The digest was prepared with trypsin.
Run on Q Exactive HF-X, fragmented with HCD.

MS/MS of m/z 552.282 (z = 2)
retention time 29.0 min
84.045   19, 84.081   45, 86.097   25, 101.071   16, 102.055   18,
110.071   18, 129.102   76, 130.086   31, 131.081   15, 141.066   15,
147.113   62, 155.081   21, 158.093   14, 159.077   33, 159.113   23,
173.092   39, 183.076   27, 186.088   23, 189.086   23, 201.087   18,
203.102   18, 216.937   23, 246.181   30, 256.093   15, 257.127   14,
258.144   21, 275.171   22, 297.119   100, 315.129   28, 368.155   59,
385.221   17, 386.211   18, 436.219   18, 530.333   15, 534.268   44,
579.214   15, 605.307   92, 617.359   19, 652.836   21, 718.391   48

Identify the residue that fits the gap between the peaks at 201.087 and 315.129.
A residue mass of 114.043, that of asparagine (N), matches the observed gap of 114.042.

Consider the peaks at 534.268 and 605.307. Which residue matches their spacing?
For a gap of 71.039, the match is alanine (A), with residue mass 71.037.

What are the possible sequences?
#1 EANALAMQQK	99%

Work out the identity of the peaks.
y(1) = 147.11, y(2) = 275.17, y(4) = 534.27, y(5) = 605.31, y(6) = 718.39, b(2) = 201.09, b(3) = 315.13, y(1)-H2O = 129.10, y(1)-NH3 = 130.09, y(2)-NH3 = 258.14, y(3)-H2O = 385.22, b(2)-H2O = 183.08, b(3)-H2O = 297.12, b(4)-H2O = 368.16, a(1) = 102.06, a(2) = 173.09, internal AN-CO = 158.09, internal AN = 186.09, immonium E-H2O = 84.05, immonium K-NH3 = 84.08, immonium L/I = 86.10, immonium Q = 101.07

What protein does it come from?
Roquin-2 (Rc3h2, P0C090), residues 1003 to 1012.